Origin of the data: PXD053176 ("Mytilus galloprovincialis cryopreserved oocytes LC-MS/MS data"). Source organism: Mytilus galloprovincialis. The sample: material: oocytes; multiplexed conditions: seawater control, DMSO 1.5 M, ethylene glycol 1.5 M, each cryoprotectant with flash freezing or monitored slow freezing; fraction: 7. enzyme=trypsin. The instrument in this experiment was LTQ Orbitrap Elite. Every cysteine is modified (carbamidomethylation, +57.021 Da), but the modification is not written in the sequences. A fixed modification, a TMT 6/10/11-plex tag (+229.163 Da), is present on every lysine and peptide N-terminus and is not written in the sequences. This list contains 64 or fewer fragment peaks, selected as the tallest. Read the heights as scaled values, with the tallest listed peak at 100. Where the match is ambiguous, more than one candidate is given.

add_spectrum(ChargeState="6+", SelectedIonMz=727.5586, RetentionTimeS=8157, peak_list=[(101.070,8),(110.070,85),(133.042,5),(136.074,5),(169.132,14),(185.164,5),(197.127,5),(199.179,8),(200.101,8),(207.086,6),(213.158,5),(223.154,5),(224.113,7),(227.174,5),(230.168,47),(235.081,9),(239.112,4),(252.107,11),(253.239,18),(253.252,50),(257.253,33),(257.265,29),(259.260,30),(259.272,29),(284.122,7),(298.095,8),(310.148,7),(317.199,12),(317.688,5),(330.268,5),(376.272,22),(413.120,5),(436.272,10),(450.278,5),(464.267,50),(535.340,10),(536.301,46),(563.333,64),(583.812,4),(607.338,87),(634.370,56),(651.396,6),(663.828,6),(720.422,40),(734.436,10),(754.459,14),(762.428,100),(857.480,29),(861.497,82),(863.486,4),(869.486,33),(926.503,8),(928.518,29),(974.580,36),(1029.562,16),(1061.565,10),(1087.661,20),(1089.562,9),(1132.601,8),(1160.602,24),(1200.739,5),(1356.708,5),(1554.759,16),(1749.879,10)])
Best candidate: SFVAQVIILNHPGEIKNGYAPVLDCHTAHIACK
Assignment confidence: 0.99
Calculated mass: 4359.3593 Da; Intensity explained: 75%; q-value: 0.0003; Protein match: Elongation factor 1-alpha (EF1-alpha, Q6BD10); Position in protein: 339-371; Measured neutral mass: 4359.308 Da; Residues whose order the peaks leave open: N10-V22, L23-D24
Fragment ions: 101.070 imm. Q | 110.070 imm. H | 133.042 imm. C(cam) | 136.074 imm. Y | 169.132 internal PV-CO | 185.164 internal VI-CO | 197.127 internal PV | 199.179 internal II-CO | 200.101 internal AQ | 213.158 internal VI | 224.113 internal NH-CO | 227.174 internal II | 230.168 tag ion | 239.112 internal HT | 252.107 internal NH | 284.122 internal PGE | 298.095 internal CH | 310.148 internal HTA | 317.199 b1+ | 376.272 y1+ | 413.120 internal DCH | 436.272 a2+ | 464.267 b2+ | 535.340 a3+ | 536.301 y2+ | 563.333 b3+ | 583.812 y8++ | 607.338 y3+ | 634.370 b4+ | 663.828 y9++ | 720.422 y4+ | 734.436 a5+ | 754.459 internal PGEIK | 762.428 b5+ | 857.480 y5+ | 861.497 b6+ | 928.518 y6+ | 974.580 b7+ | 1029.562 y7+ | 1087.661 b8+ | 1200.739 b9+ | 1554.759 y11+